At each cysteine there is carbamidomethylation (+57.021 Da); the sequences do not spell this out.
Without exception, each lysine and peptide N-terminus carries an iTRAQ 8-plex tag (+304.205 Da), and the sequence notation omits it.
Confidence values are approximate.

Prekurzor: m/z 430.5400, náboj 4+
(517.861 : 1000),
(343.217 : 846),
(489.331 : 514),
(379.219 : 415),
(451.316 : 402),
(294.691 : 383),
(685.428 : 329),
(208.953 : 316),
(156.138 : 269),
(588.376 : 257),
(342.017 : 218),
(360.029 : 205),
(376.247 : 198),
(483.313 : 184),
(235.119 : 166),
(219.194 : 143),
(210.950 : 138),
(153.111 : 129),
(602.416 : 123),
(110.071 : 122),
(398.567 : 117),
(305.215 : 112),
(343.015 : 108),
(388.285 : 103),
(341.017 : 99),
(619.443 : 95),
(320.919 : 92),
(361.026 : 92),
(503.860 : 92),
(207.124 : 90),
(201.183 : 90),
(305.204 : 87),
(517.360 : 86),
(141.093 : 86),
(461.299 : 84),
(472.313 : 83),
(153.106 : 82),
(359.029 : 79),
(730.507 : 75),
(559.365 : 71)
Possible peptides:
- ALLKPHK - 0.99
Mods: only the fixed ones; Calculated mass: 1718.1335 Da; Share of listed intensity explained: 56%; Cleavages seen: 6 of 6; Stretches of unproven order: none
Interpreted peaks: H immonium (110.071); int. PH-CO (207.124); int. PH (235.119); y2++ (294.691); intact tag (305.215); y3++ (343.217); b1 (376.247); y1 (451.316); b2 (489.331); b4++ (517.861); y4++ (559.365); y2 (588.376); b3 (602.416); y3 (685.428)

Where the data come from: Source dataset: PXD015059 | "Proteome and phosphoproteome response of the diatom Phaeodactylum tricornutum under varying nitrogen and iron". Organism: Phaeodactylum tricornutum. Sample details: material: cells; fraction: fraction 1. Instrument: LTQ Orbitrap Velos.